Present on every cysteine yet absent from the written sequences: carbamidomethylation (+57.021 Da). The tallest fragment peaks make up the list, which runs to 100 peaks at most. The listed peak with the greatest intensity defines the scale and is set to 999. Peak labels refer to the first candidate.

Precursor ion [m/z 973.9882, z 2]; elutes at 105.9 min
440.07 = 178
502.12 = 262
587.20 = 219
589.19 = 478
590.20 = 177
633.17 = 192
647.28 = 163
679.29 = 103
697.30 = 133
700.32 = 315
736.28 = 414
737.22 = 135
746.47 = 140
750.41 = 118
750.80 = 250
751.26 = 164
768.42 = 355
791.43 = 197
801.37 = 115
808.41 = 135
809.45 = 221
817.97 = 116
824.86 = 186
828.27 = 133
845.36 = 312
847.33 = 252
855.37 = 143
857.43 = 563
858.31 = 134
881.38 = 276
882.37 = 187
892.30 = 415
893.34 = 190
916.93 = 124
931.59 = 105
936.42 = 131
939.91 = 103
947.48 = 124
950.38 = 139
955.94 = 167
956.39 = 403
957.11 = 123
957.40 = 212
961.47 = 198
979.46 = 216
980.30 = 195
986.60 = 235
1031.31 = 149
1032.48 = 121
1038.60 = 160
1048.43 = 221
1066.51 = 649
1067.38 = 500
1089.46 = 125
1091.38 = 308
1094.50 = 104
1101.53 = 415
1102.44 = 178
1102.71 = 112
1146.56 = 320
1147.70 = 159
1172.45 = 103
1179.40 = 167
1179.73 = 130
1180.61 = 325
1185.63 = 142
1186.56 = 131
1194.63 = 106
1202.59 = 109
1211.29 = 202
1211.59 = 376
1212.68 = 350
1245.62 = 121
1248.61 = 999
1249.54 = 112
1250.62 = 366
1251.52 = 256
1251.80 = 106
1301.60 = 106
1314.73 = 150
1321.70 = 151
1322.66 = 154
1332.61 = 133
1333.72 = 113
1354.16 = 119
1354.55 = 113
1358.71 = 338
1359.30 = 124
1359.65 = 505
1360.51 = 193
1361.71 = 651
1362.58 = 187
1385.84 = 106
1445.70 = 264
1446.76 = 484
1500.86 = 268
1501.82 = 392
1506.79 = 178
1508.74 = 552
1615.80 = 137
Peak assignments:
- y4, 502.12
- y5 +S, 589.19
- y6 +F, 736.28
- y8 +GV, 892.30
- y9 +S, 979.46
- y10 +S, 1066.51
- y11 +I, 1179.40
- y12 +A, 1250.62
- y13 +A, 1321.70
- b7, 697.30
- b8 +A, 768.42
- b9 +I, 881.38
- b13, 1211.59
- b14 +F, 1358.71
- b15 +S, 1445.70
- y10-H2O, 1048.43
- y16-H2O, 1615.80
- b7-H2O, 679.29
- b8-H2O, 750.41
- b8-NH3, 751.26
- b12-H2O, 1094.50
- b13-NH3, 1194.63
- y5 iso1, 590.20
- y6 iso1, 737.22
- b9 iso1, 882.37
- y8 iso1, 893.34
- y10 iso1, 1067.38
- b13 iso1, 1212.68
- y12 iso1, 1251.52
- y13 iso1, 1322.66
ID: ELAQALAAISSGVFSPDDR (probable, 90%)
Modified residues: none; Monoisotopic mass: 1945.9745 Da; Precursor mass error: -6.5 ppm; Matched intensity: 34%; Bond coverage: 9 of 18; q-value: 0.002; Neutral mass: 1945.962 Da

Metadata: Source species: Rhizobium cf. leguminosarum. Experimental condition: material: whole cell lysate; treatment: sulfoquinovose. Digestion was done with trypsin. Run on LTQ Orbitrap Elite, fragmented with CID. Fragment masses are of low resolution, good to about 0.5 m/z.